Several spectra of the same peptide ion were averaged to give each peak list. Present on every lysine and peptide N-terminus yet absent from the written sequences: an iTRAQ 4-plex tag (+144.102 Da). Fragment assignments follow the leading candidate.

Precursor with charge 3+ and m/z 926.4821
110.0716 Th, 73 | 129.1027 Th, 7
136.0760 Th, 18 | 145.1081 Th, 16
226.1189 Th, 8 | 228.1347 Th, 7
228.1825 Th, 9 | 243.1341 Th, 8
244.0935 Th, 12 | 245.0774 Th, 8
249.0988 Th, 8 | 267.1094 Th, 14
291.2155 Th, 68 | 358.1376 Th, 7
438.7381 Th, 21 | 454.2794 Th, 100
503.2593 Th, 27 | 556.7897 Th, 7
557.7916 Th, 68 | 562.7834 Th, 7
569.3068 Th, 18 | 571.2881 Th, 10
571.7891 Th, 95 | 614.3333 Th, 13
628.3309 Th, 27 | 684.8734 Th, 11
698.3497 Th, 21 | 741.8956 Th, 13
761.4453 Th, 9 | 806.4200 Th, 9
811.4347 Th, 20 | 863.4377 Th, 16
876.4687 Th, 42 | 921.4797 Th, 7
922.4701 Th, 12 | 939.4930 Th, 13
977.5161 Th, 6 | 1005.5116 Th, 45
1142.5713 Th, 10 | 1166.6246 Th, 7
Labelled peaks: H immonium at 110.0716, Y immonium at 136.0760, tag ion at 145.1081, int LN at 228.1347, int IE at 243.1341, int NE at 244.0935, int ED at 245.0774, int EH-H2O at 249.0988, int EH at 267.1094, y1 at 291.2155, int NEN at 358.1376, b5^2+ at 438.7381, y2 at 454.2794, b6^2+ at 503.2593, b7-H2O^2+ at 562.7834, y3 at 569.3068, b7^2+ at 571.7891, b8^2+ at 628.3309, b9^2+ at 684.8734, y4 at 698.3497, b10^2+ at 741.8956, b4 at 761.4453, b11^2+ at 806.4200, y5 at 811.4347, b12^2+ at 863.4377, b5 at 876.4687, y6-H2O at 921.4797, y6-NH3 at 922.4701, y6 at 939.4930, a6 at 977.5161, b6 at 1005.5116, b7 at 1142.5713, y8 at 1166.6246
Leading candidate: KTNEDEHLLNENIQIEDYK (0.99)
Molecular formula: C112[13C]9H193N30[15N]3O41
Backbone bonds with an ion: 15 of 18
Protein: Inositol-3-phosphate synthase 1 (INO1, Q8I3Y8)

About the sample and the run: Sample species: Plasmodium falciparum. Fragment ions were generated by HCD.